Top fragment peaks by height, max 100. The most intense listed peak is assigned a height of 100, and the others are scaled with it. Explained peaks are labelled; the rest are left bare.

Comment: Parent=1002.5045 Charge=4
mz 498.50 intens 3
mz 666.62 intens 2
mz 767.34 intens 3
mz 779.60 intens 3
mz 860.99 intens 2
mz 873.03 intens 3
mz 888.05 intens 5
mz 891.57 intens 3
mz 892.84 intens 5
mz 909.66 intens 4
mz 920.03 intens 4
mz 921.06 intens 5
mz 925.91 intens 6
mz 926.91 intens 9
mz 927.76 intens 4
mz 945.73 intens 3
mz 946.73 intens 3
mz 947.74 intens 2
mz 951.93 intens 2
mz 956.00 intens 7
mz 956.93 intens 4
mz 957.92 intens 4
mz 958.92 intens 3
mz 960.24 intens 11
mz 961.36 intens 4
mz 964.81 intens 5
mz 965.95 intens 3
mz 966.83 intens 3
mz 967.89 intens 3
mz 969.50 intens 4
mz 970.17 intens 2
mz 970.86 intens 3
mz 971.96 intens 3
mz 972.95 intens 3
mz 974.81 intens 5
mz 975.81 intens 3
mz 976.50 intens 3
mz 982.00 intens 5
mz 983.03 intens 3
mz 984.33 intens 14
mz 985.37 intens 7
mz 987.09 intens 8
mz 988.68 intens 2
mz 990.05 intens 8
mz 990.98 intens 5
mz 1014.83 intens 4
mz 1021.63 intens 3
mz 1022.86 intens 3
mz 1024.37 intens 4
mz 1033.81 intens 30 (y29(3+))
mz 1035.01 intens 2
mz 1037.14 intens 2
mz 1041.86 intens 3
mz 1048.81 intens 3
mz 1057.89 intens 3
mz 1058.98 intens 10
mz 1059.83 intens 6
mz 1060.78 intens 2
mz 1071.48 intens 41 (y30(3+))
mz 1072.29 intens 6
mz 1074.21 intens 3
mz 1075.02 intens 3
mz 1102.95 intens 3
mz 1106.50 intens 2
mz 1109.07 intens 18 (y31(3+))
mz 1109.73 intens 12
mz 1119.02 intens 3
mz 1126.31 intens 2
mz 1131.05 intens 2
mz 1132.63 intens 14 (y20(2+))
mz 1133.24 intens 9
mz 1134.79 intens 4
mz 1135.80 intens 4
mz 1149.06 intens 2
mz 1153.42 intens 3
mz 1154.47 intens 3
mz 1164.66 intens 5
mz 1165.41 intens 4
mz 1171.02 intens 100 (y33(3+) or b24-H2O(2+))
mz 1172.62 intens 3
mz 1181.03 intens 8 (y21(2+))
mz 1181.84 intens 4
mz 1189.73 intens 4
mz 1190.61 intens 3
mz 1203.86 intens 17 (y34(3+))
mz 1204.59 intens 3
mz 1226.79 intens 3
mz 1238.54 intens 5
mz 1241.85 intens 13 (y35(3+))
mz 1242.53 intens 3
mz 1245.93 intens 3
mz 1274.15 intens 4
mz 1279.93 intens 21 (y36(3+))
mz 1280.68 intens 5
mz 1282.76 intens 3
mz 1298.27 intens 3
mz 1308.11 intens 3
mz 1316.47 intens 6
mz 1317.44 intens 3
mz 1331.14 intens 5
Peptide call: AVNNVNAIIGPALVGKDPTDQTGIDN(+0.98)FMVHELDGTQNK
Probability: 35%
Next best: AVNNVNAIIGPALVGKDPTDQTGIDNFMVHELDGTQN(+0.98)K (prob. 30%); AVNNVNAIIGPALVGKDPTDQTGIDNFMVHELDGTQ(+0.98)NK (prob. 15%); AVNNVNAIIGPALVGKDPTDQ(+0.98)TGIDNFMVHELDGTQNK (prob. 5%)
Neutral mass: 4005.989 Da

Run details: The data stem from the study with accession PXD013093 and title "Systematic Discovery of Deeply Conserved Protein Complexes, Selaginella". The sample comes from Selaginella moellendorffii. Recorded for this sample: run type: fraction series; material: green tissue; extract: native protein extract, size exclusion chromatography; fraction: SEC fraction 23. Digestion enzyme: trypsin. The instrument was Orbitrap Fusion Lumos. MS2 resolution: low (0.5 m/z tolerance).